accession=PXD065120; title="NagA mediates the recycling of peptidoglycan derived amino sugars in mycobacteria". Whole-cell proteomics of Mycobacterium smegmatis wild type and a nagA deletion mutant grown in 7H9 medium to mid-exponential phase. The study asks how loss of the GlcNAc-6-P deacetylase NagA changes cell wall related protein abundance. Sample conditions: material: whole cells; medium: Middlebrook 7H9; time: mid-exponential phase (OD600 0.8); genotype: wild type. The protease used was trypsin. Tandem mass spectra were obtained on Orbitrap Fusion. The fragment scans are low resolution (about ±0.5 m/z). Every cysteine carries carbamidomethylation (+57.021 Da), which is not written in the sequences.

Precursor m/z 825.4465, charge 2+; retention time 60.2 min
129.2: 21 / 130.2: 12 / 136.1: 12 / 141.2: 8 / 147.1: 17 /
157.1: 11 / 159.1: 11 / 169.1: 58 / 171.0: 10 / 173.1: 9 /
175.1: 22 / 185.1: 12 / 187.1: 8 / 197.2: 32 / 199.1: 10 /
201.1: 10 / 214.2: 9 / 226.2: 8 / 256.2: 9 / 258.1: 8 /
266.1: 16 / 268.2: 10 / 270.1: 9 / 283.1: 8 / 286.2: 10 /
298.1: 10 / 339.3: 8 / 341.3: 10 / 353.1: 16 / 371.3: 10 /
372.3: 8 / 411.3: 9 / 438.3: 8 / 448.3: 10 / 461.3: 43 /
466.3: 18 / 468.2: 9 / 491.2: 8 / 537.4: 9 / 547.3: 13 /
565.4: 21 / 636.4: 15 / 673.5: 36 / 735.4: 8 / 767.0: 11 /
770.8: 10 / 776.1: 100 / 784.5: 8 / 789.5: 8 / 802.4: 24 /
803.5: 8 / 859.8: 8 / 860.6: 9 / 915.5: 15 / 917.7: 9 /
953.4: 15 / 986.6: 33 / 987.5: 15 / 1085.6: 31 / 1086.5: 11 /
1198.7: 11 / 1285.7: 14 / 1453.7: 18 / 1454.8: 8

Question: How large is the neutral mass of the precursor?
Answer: It is 1648.878 Da, since (m/z − 1.00728) × 2 gives that value.

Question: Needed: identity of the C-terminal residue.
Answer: Arginine (R)

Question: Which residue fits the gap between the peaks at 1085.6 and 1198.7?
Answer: The residue matching the gap of 113.1 is leucine or isoleucine (L/I), residue mass 113.1.

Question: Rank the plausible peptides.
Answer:
  VPPASIVAIEPDGTQR (confidence 99%)

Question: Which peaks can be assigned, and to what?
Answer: 175.1 is y1; 461.3 is y4; 673.5 is y6; 802.4 is y7; 915.5 is y8; 986.6 is y9; 1085.6 is y10; 1198.7 is y11; 1285.7 is y12; 1453.7 is y14; 776.1 is y15^2; 197.2 is b2; 565.4 is b6; 735.4 is b8; 157.1 is y1-H2O; 286.2 is y2-NH3; 784.5 is y7-H2O; 547.3 is b6-H2O; 169.1 is a2; 266.1 is a3; 537.4 is a6; 636.4 is a7; 803.5 is y7 isotope; 987.5 is y9 isotope; 1086.5 is y10 isotope; 1454.8 is y14 isotope

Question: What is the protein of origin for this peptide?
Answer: asparagine synthase (glutamine-hydrolyzing) (MSMEI_2532, I7FBU9), residues 203 to 218.

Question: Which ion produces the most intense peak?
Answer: m/z 776.1 = y15^2; the last 15 residues (PPASIVAIEPDGTQR), charge 2+.